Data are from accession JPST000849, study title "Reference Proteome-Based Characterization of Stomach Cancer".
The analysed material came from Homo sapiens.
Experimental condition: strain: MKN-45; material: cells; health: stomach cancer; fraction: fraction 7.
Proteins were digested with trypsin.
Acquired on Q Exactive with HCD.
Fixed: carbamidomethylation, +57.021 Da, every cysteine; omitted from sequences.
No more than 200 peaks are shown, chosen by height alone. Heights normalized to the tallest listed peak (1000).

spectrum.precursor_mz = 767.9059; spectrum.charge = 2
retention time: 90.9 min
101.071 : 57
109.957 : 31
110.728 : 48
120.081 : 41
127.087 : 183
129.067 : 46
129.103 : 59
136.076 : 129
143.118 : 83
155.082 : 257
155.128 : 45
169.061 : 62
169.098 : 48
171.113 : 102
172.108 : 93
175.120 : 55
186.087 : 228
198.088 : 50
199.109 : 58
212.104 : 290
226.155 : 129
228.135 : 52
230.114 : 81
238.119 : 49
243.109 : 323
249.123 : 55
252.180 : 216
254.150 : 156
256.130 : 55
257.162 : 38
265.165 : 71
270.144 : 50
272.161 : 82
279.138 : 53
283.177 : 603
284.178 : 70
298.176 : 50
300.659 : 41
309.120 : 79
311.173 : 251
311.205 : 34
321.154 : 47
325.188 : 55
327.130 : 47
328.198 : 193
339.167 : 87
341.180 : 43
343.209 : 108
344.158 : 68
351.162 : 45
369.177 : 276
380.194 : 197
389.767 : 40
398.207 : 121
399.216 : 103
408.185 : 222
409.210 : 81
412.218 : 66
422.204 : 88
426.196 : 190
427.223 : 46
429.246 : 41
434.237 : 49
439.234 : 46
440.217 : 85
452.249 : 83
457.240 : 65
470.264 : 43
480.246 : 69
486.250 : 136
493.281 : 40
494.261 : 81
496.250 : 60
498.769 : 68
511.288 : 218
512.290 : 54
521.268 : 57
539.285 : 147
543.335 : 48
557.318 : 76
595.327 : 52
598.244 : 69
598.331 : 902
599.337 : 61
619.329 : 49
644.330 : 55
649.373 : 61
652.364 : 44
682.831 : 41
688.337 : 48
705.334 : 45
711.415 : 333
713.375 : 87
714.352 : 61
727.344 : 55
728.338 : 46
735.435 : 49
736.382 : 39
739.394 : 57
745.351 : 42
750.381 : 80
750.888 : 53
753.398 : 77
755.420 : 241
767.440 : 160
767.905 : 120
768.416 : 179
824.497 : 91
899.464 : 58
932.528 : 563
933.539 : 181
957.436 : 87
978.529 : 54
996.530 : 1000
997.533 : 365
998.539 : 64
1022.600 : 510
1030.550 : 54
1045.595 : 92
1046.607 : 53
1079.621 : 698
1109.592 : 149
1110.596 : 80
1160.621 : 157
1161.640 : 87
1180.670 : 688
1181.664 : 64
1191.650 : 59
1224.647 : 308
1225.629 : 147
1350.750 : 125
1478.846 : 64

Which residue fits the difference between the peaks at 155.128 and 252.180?
Difference 97.052, in line with proline (P) (residue mass 97.053).

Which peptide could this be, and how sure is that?
* GPGVDLPSVNLSM(ox)PK(+8) 99%

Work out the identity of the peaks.
127.087 a2, 155.082 b2, 155.128 y1, 212.104 b3, 252.180 y2, 254.150 internal PGV, 283.177 a4, 284.178 a4 iso1, 298.176 internal LPS, 311.173 b4, 369.177 internal PGVD, 398.207 a5, 399.216 y3, 408.185 b5-18, 426.196 b5, 486.250 y4, 498.769 y9^2, 511.288 a6, 512.290 a6 iso1, 521.268 b6-18, 539.285 b6, 649.373 y6-64, 713.375 y6, 739.394 y14^2, 767.905 precursor^2, 932.528 y9-64, 933.539 y9-64 iso1, 978.529 y9-18, 996.530 y9, 997.533 y9 iso1, 998.539 y9 iso2, 1224.647 y11